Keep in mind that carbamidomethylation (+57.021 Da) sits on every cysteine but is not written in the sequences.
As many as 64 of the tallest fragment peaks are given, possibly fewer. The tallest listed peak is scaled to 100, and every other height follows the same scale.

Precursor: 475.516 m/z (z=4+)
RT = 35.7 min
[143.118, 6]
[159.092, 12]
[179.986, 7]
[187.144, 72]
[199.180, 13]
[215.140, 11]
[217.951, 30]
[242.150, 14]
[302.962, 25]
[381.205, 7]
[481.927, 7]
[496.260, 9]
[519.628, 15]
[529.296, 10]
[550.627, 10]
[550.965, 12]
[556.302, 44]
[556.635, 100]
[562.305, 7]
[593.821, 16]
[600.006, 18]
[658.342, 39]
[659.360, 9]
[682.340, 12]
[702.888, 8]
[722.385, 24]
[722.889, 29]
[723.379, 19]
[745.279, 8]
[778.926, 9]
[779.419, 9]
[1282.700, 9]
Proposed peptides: {"TLQLKEEENKRLNQR": "99%"}
Modified residues: none
Chemical formula: C79H139N27O27
Share of listed intensity explained: 41%
Backbone bonds with an ion: 7 of 14
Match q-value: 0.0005
Source protein: RB1-inducible coiled-coil protein 1 (RB1CC1, Q8TDY2)
Protein positions: 1465-1479
Measured neutral mass: 1898.035 Da
What each peak is: a2 at 187.144; b2 at 215.140; y11+++ at 481.927; y12+++ at 519.628; y8++ at 529.296; y13+++ at 562.305; y9++ at 593.821; y14+++ at 600.006; y10++ at 658.342; y11++ at 722.385; y11++ iso1 at 722.889; y12++ at 778.926

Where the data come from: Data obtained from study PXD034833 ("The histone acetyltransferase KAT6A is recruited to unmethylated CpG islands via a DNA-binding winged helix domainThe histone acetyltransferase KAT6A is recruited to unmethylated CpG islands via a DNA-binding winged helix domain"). Sample organism: Homo sapiens. Sample conditions: strain: HEK293; material: cells; extract: FLAG immunoprecipitation. Enzyme used for proteolysis: trypsin. Mass spectrometer: Q Exactive HF. Fragmentation method: HCD.